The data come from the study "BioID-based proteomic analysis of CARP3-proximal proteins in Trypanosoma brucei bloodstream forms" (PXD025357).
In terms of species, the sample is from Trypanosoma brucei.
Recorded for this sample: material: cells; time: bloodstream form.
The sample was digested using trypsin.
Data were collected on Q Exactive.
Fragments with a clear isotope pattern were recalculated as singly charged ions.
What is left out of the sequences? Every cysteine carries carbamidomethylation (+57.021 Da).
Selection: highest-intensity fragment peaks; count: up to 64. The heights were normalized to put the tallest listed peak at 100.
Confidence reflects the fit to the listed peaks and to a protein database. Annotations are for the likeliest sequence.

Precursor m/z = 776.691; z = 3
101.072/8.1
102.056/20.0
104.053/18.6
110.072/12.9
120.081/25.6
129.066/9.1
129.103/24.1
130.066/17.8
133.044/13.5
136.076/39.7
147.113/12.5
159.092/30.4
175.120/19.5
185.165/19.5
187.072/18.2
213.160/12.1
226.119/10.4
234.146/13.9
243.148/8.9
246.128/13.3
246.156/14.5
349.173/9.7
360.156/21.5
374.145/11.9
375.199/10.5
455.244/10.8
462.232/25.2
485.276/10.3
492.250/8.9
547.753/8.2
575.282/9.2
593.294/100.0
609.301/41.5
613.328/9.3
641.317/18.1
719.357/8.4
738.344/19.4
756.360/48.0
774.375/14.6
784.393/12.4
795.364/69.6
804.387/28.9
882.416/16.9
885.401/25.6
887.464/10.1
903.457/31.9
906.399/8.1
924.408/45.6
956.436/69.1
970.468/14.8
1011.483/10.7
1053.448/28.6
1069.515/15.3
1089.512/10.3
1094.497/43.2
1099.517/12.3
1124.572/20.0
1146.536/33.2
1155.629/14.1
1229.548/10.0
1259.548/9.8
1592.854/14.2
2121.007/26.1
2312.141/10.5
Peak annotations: 147.113 y1, 234.146 y2, 349.173 y3, 593.294 y5, 756.360 y6, 885.401 y7, 956.436 y8, 1069.515 y9, 1229.548 y10, 243.148 b2, 485.276 b4, 784.393 b7, 970.468 b8, 1099.517 b9, 1259.548 b10, 129.103 y1-H2O, 575.282 y5-H2O, 738.344 y6-H2O, 226.119 b2-NH3, 360.156 internal PFD, 101.072 Q immonium, 102.056 E immonium, 120.081 F immonium, 133.044 C(cam) immonium, 136.076 Y immonium, 159.092 W immonium
Assignment: NKLENQGWECIAEYPFDSK
Reliability: 99%
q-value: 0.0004
Species: Trypanosoma brucei
Order not shown by the fragments: N1-K2, L3-E4, N5-G7, P15-F16